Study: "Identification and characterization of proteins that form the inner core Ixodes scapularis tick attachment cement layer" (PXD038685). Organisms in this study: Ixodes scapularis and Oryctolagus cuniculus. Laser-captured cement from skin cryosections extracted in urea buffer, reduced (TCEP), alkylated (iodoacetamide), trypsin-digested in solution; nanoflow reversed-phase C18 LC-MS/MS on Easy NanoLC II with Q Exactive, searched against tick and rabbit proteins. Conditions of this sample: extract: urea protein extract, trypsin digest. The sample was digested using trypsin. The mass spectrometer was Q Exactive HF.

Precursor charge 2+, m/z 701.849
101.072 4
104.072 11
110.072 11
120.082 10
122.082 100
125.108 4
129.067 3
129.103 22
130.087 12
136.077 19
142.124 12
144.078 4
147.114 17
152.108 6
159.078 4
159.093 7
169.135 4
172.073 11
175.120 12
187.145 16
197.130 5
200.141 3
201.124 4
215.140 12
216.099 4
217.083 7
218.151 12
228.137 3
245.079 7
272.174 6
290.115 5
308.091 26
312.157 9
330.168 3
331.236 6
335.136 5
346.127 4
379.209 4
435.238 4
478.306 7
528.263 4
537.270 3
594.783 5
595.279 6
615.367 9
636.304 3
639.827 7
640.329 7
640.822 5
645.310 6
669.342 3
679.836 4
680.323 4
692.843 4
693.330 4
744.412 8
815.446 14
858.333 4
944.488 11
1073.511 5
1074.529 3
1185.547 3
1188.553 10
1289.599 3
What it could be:
* LTDEEAEHFLAK, probability 0.99
Mods: none; Elemental formula: C62H95N15O22; Calculated monoisotopic mass: 1401.6776 Da; Explained intensity: 44%; Measured neutral mass: 1401.683 Da; Residues the ladder does not order: none
Matched peaks:
147.114 y1
218.151 y2
331.236 y3
478.306 y4
615.367 y5
744.412 y6
815.446 y7
944.488 y8
537.270 y9^2
1188.553 y10
594.783 y10^2
1289.599 y11
645.310 y11^2
215.140 b2
330.168 b3
1185.547 b10
129.103 y1-18
130.087 y1-17
200.141 y2-18
201.124 y2-17
528.263 y9-18^2
636.304 y11-18^2
197.130 b2-18
312.157 b3-18
187.145 a2
692.843 p-18^2
693.330 p-17^2
346.127 TDE internal
110.072 imm(H)
120.082 imm(F)
595.279 y10^2 13C